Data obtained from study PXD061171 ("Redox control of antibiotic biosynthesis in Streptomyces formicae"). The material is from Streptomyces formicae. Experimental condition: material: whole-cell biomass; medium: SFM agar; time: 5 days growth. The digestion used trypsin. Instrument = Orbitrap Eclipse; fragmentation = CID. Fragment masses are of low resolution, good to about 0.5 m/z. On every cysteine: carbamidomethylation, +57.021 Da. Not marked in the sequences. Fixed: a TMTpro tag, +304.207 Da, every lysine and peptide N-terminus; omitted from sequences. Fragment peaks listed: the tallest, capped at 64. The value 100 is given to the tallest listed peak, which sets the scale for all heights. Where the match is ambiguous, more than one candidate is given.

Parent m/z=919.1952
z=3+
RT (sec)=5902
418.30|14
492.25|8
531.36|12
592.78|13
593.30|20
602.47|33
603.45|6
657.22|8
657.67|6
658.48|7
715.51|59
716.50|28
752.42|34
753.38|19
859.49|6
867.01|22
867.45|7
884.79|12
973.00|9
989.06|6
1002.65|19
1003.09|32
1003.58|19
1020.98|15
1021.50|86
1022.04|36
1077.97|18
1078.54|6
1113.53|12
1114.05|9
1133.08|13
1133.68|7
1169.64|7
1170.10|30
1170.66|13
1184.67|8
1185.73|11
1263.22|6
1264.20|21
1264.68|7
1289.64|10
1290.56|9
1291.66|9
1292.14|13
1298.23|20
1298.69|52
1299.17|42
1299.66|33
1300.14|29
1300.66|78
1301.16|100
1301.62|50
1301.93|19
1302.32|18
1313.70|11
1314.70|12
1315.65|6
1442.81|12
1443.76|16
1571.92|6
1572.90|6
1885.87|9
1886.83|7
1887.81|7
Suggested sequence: LLAIPGMSLIEEKPYPGYR
ID confidence: highly likely
Also possible: ILAIPGMSLIEEKPYPGYR [less likely]
Mass alone cannot separate the I and L versions.
Mods: only the fixed ones
Monoisotopic mass: 2754.5639 Da
Error: -0.1 ppm
Share of listed intensity explained: 37%
Stretches of unproven order: G6-E11, P14-Y15, P16-Y18
What each peak is (first sequence): y15²⁺ at 1021.50, b4 at 715.51, y6 at 752.42, b3 at 602.47, b13²⁺ at 1003.09, y18²⁺ at 1170.10, b4 13C at 716.50, y6 13C at 753.38, y16²⁺ at 1077.97, b1 at 418.30, b15²⁺ at 1133.08, y17²⁺ at 1113.53, y9 or b11 at 1442.81, b2 at 531.36, y8 at 1313.70, b18²⁺ at 1291.66, y14²⁺ at 973.00, b10²⁺ or y8²⁺ at 657.22, y7 at 1184.67, y4 at 492.25, b3 13C at 603.45, b12 13C at 1572.90, b12 at 1571.92